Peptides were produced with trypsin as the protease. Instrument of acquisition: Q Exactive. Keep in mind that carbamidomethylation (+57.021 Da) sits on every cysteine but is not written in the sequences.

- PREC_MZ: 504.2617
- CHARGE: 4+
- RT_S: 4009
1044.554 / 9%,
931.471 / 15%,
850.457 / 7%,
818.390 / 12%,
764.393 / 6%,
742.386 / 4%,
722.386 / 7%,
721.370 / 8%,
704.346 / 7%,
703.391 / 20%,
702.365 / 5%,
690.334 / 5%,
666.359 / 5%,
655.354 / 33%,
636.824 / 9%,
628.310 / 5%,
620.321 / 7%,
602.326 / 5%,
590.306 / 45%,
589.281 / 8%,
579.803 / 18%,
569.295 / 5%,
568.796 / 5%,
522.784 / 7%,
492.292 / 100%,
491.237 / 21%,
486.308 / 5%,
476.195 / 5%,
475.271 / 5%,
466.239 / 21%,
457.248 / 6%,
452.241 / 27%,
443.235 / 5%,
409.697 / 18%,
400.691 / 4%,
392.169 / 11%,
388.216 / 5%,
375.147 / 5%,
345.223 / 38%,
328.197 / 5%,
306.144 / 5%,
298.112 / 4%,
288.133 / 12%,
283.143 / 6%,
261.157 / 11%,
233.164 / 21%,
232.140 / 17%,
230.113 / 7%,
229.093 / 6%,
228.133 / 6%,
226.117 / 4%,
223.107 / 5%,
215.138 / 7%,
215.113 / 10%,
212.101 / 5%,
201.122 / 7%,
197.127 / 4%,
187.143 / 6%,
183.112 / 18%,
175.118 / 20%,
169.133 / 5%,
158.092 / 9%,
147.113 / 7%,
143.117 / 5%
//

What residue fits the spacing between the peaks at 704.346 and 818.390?
The interval measures 114.044 and matches asparagine (N), residue mass 114.043.

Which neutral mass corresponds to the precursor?
Taking the proton mass 1.00728 off the m/z and then multiplying by 4 gives 2013.018 Da.

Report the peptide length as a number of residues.
The peptide is 18 residues long.

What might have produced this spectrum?
GATLSHHNILNNSYFIGR
Conf.: 99%

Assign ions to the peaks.
y1-NH3 at 158.092, y1 at 175.118, int. LS-H2O at 183.112, int. TL-CO at 187.143, int. TL-H2O at 197.127, int. LS at 201.122, b3-H2O at 212.101, y2-NH3 at 215.113, int. TL at 215.138, int. NI at 228.133, int. NN at 229.093, b3 at 230.113, y2 at 232.140, int. FI-CO at 233.164, int. FI at 261.157, y3-NH3 at 328.197, y3 at 345.223, b8-H2O++ at 400.691, b8++ at 409.697, b9++ at 466.239, int. SHHN at 476.195, y4 at 492.292, b10++ at 522.784, b11++ at 579.803, y10-NH3++ at 590.306, b12-NH3++ at 628.310, b12++ at 636.824, y5 at 655.354, b7 at 704.346, y6 at 742.386, b8 at 818.390, b9 at 931.471, b10 at 1044.554

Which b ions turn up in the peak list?
b3, b7, b8, b9, b10, b11 and b12.

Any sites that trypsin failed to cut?
Zero missed sites.

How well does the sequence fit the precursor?
-0.2 ppm, based on a calculated m/z of 504.2618.